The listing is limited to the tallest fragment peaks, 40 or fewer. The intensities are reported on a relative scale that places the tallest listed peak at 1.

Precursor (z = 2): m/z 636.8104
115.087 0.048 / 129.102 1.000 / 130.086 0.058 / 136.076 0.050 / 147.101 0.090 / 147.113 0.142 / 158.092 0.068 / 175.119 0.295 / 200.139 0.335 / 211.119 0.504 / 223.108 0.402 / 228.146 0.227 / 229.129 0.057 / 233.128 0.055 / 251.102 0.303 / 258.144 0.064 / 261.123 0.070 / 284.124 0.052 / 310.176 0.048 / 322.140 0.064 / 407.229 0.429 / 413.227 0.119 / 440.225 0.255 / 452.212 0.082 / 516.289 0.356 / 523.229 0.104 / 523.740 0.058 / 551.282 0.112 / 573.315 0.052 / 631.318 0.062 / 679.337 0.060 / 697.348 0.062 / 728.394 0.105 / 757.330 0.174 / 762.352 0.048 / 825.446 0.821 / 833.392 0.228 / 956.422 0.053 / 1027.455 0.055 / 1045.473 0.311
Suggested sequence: ARPDAMDGAAAAR (0.99)
Modifications: none | Molecular formula: C50H85N19O18S | Calculated monoisotopic mass: 1271.6041 Da | Matched intensity: 37% | Bond coverage: 8 of 12 | Measured neutral mass: 1271.606 Da
Fragment ions: 175.119 -> y1 +R; 516.289 -> y6; 631.318 -> y7 +D; 762.352 -> y8 +M; 833.392 -> y9 +A; 1045.473 -> y11 +PD; 228.146 -> b2 +AR; 440.225 -> b4 +PD; 757.330 -> b7 +AMD; 956.422 -> b10 +GAA; 1027.455 -> b11 +A; 158.092 -> y1-NH3; 229.129 -> y2-NH3; 211.119 -> b2-NH3; 284.124 -> int. PDA

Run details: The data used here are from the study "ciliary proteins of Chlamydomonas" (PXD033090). The origin of the sample is Chlamydomonas reinhardtii. The sample: strain: 21gr (CC-1690, mt+); genotype: wild type; material: cilia. Cleavage enzyme: trypsin. Instrument: Q Exactive HF, HCD.